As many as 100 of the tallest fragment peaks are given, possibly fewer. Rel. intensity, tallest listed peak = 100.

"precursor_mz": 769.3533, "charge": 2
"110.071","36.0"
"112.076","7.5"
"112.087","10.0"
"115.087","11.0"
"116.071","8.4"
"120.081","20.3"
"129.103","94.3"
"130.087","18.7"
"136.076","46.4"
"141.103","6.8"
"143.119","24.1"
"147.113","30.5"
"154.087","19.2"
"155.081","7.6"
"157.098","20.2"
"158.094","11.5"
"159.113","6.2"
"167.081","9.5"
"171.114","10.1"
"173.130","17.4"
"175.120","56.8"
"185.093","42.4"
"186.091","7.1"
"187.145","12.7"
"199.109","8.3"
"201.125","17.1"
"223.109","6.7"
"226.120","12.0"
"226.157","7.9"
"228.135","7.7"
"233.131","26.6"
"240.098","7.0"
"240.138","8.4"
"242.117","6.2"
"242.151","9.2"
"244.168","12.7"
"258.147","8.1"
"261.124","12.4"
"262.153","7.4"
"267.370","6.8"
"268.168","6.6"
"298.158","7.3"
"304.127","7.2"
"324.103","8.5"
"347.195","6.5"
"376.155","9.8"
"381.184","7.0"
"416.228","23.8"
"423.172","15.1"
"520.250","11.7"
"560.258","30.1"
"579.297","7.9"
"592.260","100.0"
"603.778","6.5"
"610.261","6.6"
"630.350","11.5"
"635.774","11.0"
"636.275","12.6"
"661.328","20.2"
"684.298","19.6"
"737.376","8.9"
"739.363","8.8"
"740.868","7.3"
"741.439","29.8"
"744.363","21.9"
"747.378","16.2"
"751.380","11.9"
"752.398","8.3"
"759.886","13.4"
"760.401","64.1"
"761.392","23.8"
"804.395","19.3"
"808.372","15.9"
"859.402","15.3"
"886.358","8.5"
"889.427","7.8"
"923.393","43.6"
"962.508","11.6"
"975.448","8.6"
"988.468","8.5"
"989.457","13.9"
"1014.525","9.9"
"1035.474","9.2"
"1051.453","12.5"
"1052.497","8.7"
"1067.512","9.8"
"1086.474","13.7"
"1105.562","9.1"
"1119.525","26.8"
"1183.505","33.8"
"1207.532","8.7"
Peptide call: GLPSPYN[Deamidated]M[Oxidation]SSAPGSR
Posterior probability: 0.99
Alternatives: -
PTMs: deamidation on N7 and oxidation on M8
Chemical formula: C64H100N18O24S
Calculated monoisotopic mass: 1536.6879 Da
Precursor mass error: +2.7 ppm
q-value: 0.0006
Source protein: Desmoplakin (DSP, P15924)
Protein's organism: Homo sapiens
Precursor neutral mass: 1536.692 Da
Order not shown by the fragments: G1-L2, P12-G13
Fragment assignments: 592.260 y11²⁺, 175.120 y1, 136.076 imm(Y), 923.393 y9, 1183.505 y11, 560.258 y11-CH4SO²⁺, 143.119 a2, 416.228 y4, 744.363 y8-CH4SO, 661.328 y7, 684.298 y13²⁺, 808.372 y8, 1086.474 y10, 636.275 y12²⁺ 13C, 1051.453 b10, 226.120 APG internal, 158.094 y1-NH3, 635.774 y12²⁺, 171.114 b2, 112.087 imm(R-NH3), 376.155 PYN[Deamidated] internal, 262.153 y2, 268.168 b3, 603.778 y12-CH4SO²⁺, 242.117 PGS internal

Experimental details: This one is from Homo sapiens. Recorded for this sample: material: integrin adhesion complexes from keratinocytes; time: 72 h culture; extract: DTBP-crosslinked integrin adhesion complex isolation, in-gel trypsin digestion. The protein sample was treated with trypsin for digestion. The instrument was Q Exactive HF.